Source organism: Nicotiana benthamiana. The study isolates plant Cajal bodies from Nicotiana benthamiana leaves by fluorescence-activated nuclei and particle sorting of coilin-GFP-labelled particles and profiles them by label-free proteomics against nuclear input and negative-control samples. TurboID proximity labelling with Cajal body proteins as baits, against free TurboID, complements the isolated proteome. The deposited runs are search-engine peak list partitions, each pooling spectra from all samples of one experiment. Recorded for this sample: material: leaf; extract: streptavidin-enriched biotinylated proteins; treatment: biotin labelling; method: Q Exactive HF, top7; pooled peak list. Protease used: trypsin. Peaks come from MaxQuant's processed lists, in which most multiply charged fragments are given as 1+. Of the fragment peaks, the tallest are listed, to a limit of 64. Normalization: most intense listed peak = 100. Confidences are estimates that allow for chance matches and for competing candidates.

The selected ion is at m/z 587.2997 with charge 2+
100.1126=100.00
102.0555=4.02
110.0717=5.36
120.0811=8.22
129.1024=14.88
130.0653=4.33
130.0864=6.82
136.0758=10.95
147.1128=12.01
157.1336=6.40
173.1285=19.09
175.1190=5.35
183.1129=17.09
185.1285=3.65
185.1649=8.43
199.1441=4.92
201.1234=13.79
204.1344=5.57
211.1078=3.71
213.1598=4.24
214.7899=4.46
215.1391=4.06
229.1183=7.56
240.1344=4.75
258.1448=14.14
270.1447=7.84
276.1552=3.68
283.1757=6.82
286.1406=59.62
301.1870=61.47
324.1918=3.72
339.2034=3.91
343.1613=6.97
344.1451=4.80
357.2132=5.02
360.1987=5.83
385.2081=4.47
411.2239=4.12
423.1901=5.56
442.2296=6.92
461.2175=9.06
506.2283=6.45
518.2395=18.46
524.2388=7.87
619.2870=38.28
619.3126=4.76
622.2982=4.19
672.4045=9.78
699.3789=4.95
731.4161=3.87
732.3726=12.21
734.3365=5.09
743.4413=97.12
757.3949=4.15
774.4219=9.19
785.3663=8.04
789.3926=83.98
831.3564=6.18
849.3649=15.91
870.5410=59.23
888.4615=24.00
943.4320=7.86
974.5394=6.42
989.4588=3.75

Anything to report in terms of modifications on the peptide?
Yes, the peptide is modified: carbamidomethylation on C9.

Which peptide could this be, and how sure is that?
GDIVGITGC(+57.02)PGK (confident, 99%)

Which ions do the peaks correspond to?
{"147.1128": "y1", "204.1344": "y2", "301.1870": "y3", "461.2175": "y4", "518.2395": "y5", "619.2870": "y6", "732.3726": "y7", "789.3926": "y8", "888.4615": "y9", "286.1406": "b3", "385.2081": "b4", "442.2296": "b5", "129.1024": "y1-H2O", "130.0864": "y1-NH3", "283.1757": "y3-H2O", "258.1448": "a3", "357.2132": "a4"}

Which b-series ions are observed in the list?
b3, b4 and b5.